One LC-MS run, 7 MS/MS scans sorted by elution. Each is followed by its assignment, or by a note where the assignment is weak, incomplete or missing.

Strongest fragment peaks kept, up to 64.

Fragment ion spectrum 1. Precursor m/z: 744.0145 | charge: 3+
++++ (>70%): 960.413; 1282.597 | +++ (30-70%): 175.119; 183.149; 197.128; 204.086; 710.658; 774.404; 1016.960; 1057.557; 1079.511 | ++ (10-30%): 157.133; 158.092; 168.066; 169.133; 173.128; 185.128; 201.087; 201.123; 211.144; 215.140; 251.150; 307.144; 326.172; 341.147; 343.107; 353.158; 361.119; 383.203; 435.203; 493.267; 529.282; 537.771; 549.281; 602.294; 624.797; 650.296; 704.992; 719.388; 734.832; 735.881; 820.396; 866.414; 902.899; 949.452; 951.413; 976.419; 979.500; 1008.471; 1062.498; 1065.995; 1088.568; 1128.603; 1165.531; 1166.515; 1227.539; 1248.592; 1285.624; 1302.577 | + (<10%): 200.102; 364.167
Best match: VPIN[+0.9840]GIC[+57.0215]TAHSEEAVTNAGC[+57.0215]K isolated at M+1 (good)
Modified residues: deamidation on N4, carbamidomethylation on C7 and carbamidomethylation on C20; Calculated monoisotopic mass: 2228.0202 Da; Neutral mass: 2229.022 Da (M+1 peak)
Explained peaks: y18^2+ (960.41), y20^3+ (710.66), b2 (197.13), y19^2+ (1016.96), a2 (169.13), y18-18^2+ (951.41), y17^2+ (902.90), y11 (1165.53), y6 (650.30), y8 (820.40), int(PIN[+0.9840]) (326.17), y9 (949.45), y4 (435.20), y12 (1302.58), y2 (307.14), y3 (364.17)

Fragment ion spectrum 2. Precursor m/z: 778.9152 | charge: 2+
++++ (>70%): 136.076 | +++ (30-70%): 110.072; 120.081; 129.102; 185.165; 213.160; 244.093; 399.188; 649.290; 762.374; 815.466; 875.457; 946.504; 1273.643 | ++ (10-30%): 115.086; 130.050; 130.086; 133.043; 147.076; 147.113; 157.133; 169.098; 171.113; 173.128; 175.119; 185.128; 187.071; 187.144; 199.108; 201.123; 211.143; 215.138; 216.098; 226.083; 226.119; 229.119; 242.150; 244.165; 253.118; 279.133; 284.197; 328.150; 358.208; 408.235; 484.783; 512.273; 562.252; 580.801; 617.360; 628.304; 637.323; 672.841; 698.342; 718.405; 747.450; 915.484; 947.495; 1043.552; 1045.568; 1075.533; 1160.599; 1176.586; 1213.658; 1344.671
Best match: VLAPTEAIISTND[+57.0215]R (fair)
Neutral mass: 1555.816 Da
Explained peaks: y6 (762.37), b2 (213.16), y5 (649.29), a2 (185.17), y11 (1273.64), int(APTE) (399.19), y8 (946.50), y7 (875.46), y1 (175.12), y11^2+ (637.32), int(PTEAI) (512.27), y12 (1344.67), y10 (1176.59), y9 (1075.53), int(PTE) (328.15), b3 (284.20), y12^2+ (672.84)

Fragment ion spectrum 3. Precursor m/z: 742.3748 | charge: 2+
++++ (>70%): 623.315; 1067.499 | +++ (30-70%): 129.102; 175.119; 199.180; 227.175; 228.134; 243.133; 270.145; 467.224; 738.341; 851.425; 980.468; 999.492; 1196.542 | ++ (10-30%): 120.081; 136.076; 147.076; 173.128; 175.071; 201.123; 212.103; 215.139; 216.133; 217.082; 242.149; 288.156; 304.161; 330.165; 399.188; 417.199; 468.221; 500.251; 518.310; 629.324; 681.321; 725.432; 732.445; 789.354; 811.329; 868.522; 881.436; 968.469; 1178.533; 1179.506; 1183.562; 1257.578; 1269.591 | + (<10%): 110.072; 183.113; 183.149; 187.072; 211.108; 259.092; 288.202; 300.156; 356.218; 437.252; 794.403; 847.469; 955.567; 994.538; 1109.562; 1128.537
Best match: LLEEPIC[+57.0215]PDELR (firm)
Modified residues: carbamidomethylation on C7; Calculated monoisotopic mass: 1482.7388 Da; Error: -2.5 ppm; Neutral mass: 1482.735 Da; Specificity: one end was not made by the enzyme
Explained peaks: b9 (1067.50), b10 (1196.54), y8 (999.49), y1 (175.12), a2 (199.18), b2 (227.18), y5 (629.32), b10-18 (1178.53), y8^2+ (500.25), y6 (789.35), y10 (1257.58), b3 (356.22), y2 (288.20), y9 (1128.54)

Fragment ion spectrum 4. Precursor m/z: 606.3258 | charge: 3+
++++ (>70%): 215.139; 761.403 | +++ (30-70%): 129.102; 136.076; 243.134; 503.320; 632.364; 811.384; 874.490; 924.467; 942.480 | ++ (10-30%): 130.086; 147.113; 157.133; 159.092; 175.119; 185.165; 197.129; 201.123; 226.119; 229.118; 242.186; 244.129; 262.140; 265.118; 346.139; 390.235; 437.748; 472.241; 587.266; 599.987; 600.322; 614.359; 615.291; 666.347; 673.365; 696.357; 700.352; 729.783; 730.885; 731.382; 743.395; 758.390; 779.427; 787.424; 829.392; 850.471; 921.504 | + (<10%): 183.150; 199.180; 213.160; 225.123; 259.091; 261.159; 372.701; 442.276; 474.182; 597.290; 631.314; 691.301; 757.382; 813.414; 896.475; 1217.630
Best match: ELLDKDDIIEELKDK isolated at M+1 (firm)
Modified residues: none; Calculated monoisotopic mass: 1814.9513 Da; Neutral mass: 1815.956 Da (M+1 peak)
Explained peaks: y6 (761.40), a2 (215.14), y1-18 (129.10), b7-18 (811.38), b8-18 (924.47), y7 (874.49), y5 (632.36), b2 (243.13), b8 (942.48), y4 (503.32), b7 (829.39), y13^2+ (787.42), y6-18 (743.40), y2 (262.14), y3 (390.24), y1 (147.11), y2-18 (244.13), y12^2+ 13C (731.38), y12^2+ (730.89), int(LDKD) (472.24), parent-17^3+ (600.32), y11^2+ (673.37), y1-17 (130.09), int(LD-28) (201.12), y7^2+ (437.75), parent-18^3+ (599.99), b6-18 (696.36), int(LD) (229.12), int(LK) (242.19), y5-18 (614.36), y10 (1217.63), int(EE) (259.09), int(DKDD) (474.18), b2-18 (225.12)

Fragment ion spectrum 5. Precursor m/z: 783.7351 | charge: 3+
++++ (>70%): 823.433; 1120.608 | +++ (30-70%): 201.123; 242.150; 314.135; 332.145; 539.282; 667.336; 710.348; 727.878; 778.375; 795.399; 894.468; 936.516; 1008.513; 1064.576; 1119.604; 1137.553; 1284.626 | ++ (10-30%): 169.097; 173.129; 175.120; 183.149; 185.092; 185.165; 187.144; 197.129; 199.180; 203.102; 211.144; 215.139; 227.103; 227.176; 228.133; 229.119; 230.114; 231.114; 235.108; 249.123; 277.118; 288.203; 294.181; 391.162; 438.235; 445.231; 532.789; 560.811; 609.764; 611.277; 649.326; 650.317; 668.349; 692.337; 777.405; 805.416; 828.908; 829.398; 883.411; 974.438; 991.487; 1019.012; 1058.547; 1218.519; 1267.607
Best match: TGVDHTVILQFENVQQTGSFK isolated at M+1 (firm)
Modified residues: none; Calculated monoisotopic mass: 2347.1808 Da; Neutral mass: 2348.183 Da (M+1 peak)
Explained peaks: b8 (823.43), y7 (795.40), b9 (936.52), b10 (1064.58), b7 (710.35), y9 (1008.51), y6 (667.34), y5 (539.28), int(LQ) (242.15), y7-17 (778.38), y8 (894.47), int(TV) (201.12), y11 (1284.63), y10 (1137.55), b14^2+ (777.41), int(FE) (277.12), y4 (438.24), int(TV-28) (173.13), y6-17 (650.32), b19-18^2+ (1019.01), b6 (611.28), int(IL) (227.18), b8-18 (805.42), b7-18 (692.34), int(FEN) (391.16), b10^2+ (532.79), int(QT) (230.11), int(IL-28) (199.18), y9-17 (991.49), y2 (294.18), y11-17 (1267.61), int(FE-28) (249.12), y6-18 (649.33), int(SF) (235.11), int(VQ) (228.13)

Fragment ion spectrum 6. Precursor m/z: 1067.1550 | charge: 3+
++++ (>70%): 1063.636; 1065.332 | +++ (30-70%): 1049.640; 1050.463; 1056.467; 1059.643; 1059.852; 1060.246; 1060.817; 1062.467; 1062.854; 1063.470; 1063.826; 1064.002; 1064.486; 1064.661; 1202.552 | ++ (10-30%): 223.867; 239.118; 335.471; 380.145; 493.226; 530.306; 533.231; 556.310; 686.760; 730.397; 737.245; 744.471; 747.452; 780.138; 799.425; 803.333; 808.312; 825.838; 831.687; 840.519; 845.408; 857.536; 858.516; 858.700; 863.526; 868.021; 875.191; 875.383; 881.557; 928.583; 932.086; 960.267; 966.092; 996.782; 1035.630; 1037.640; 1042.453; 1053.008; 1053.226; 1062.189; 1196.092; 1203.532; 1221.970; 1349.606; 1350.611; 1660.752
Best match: TDYLLINIDDEYAFYFDQNDAEQQVR isolated at M+1 (good)
Modified residues: none; Calculated monoisotopic mass: 3197.4466 Da; Neutral mass: 3198.443 Da (M+1 peak)
Explained peaks: y10 (1202.55), parent-18^3+ (1060.82), y4 (530.31), y11 13C (1350.61), y11 (1349.61), b3 (380.15), y7 (845.41), b4 (493.23), y6 (730.40)

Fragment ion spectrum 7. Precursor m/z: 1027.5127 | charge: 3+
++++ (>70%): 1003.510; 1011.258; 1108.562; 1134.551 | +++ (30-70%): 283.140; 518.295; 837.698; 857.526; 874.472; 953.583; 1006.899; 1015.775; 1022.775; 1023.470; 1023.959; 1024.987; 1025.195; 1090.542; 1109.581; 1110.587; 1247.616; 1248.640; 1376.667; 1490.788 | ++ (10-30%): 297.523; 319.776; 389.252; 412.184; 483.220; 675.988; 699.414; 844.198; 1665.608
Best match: ESLAHLIQSEPGQEAIELMENELETLR isolated at M+1 (good)
Modified residues: none; Calculated monoisotopic mass: 3078.5179 Da; Neutral mass: 3079.516 Da (M+1 peak)
Explained peaks: y9 (1134.55), b10 (1108.56), y8 (1003.51), y11 (1376.67), y10 (1247.62), int(PGQ) (283.14), y4 (518.30), y7 (874.47), b10-18 (1090.54), int(EPGQ) (412.18), y3 (389.25), int(PGQEA) (483.22)

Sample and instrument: Sampled organism(s): Giardia lamblia ATCC 50803. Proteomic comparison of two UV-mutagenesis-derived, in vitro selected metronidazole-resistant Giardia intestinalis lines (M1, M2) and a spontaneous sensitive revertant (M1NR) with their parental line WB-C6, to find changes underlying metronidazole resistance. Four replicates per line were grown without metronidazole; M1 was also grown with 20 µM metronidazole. Sample conditions: material: trophozoite cells; medium: TYI-S-33; strain: WB-C6; genotype: parental, metronidazole sensitive. The digestion used trypsin. The instrument in this experiment was Q Exactive Plus; ions were fragmented by HCD.